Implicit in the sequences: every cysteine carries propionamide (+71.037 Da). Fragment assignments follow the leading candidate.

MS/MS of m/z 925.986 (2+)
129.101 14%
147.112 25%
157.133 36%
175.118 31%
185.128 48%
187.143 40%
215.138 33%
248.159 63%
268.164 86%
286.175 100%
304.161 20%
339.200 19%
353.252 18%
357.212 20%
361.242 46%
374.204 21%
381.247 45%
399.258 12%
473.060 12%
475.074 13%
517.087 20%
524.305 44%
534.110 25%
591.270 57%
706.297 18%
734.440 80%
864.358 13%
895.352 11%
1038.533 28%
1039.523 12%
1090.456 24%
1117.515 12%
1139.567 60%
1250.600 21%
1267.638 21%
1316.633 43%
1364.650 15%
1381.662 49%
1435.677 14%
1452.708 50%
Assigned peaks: no ion series assigned
Matches: unknown

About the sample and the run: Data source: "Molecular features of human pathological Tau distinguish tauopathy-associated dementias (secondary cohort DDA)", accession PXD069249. The specimen is from Homo sapiens. Recorded for this sample: material: brain tissue, Brodmann area 39; extract: sarkosyl-insoluble fraction; clinical group: corticobasal degeneration. Digestion was done with trypsin. How were the spectra acquired? On Q Exactive HF, using HCD.